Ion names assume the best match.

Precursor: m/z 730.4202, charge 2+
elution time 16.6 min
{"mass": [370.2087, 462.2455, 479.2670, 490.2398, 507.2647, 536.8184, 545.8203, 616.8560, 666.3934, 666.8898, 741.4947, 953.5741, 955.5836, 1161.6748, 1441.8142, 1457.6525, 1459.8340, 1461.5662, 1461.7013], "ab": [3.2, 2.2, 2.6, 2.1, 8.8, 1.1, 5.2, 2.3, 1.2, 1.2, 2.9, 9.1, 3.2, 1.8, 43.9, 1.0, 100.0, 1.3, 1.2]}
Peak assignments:
* 370.2087 = b4
* 479.2670 = a5
* 490.2398 = b5-NH3
* 507.2647 = b5
* 536.8184 = y10-H2O 2+
* 545.8203 = y10 2+
* 616.8560 = y12 2+
* 666.3934 = y13 2+
* 666.8898 = y13 2+ 13C
* 741.4947 = y7
* 953.5741 = y9
* 1161.6748 = y11
* 1459.8340 = precursor
Matches:
#1 QVAAHPDAVALIVR (0.90)
Mods: none | Theoretical neutral mass: 1458.8307 Da | Mass error: -3.3 ppm | Intensity explained: 73% | Backbone bonds with an ion: 6 of 13 | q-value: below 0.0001 | Source protein: D-3-phosphoglycerate dehydrogenase (Amuc_0705, B2UQ07) | Position in protein: 36-49 | Protein's organism: Akkermansia muciniphila | Neutral mass: 1458.826 Da | Order not shown by the fragments: P6-D7, A8-R14

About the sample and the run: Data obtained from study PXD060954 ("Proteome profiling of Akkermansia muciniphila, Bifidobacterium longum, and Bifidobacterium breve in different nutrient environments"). The sample under study is from Akkermansia muciniphila ATCC BAA-835. Digestion was done with trypsin. Which instrument? timsTOF Pro.